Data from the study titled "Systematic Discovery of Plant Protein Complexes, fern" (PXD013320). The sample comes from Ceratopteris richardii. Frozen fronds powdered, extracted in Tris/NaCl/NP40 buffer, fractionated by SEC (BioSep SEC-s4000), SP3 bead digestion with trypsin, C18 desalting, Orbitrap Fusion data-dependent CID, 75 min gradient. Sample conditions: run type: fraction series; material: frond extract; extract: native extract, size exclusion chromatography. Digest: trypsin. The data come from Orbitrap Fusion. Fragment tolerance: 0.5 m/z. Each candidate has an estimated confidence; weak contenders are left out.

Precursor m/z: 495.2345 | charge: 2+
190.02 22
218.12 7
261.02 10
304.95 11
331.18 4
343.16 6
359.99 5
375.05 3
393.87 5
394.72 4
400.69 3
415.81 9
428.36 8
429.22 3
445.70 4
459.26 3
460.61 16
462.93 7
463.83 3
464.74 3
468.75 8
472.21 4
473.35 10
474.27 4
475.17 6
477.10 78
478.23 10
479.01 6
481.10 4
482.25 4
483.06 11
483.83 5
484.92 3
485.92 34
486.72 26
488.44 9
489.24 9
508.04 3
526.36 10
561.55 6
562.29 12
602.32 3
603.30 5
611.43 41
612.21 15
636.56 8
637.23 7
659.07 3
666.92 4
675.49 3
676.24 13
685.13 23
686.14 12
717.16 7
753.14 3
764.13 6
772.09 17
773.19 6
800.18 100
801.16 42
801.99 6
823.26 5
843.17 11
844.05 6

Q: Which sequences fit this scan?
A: (+42.01)-M(+15.99)DPEQIAK
Assignment confidence: fairly confident, 95%
Other candidates: none close

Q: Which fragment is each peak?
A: 218.12 = y2 +AK; 331.18 = y3 +I; 459.26 = y4 +Q; 685.13 = y6 +PE; 800.18 = y7 +D; 190.02 = b1 +(+42.01)-M(+15.99); 304.95 = b2 +D; 659.07 = b5 +PEQ; 772.09 = b6 +I; 843.17 = b7 +A; 485.92 = p-H2O²⁺; 686.14 = y6 iso1; 773.19 = b6 iso1; 801.16 = y7 iso1; 844.05 = b7 iso1

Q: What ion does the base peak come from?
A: The ion y7 accounts for m/z 800.18: the last 7 residues (DPEQIAK), charge 1+.